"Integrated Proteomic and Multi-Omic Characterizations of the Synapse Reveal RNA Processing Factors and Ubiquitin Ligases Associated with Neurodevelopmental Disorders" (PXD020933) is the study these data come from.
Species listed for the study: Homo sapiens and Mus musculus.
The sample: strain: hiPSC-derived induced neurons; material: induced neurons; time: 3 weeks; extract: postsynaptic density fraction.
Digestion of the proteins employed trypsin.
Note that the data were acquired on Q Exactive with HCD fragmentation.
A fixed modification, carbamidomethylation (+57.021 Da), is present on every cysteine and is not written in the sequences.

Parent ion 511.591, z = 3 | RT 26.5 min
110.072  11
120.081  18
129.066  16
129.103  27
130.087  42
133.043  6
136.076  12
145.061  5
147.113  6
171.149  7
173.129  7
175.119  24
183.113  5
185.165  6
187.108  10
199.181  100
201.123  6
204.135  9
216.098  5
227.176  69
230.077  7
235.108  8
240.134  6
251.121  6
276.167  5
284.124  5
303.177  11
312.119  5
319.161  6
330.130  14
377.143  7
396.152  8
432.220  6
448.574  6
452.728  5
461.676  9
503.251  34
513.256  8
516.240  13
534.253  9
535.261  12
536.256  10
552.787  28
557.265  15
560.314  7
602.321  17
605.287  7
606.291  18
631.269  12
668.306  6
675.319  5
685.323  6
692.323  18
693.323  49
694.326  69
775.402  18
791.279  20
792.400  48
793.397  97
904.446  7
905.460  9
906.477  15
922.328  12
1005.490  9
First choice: EEAVVMVEVNQSAK
Confidence: probable, 90%
Mods: none | Molecular formula: C64H109N17O24S | Explained intensity: 19% | Protein match: Contactin-associated protein-like 3B (CNTNAP3B, Q96NU0) | Precursor neutral mass: 1531.751 Da | Order not shown by the fragments: E1-A3, M6-V7, E8-A13
Matched peaks: y1 (147.113), y7 (775.402), y9 (1005.490), y9^2 (503.251), y10^2 (552.787), y11^2 (602.321), b3 (330.130), y1-18 (129.103), y1-17 (130.087), y2-17 (201.123), b3-18 (312.119)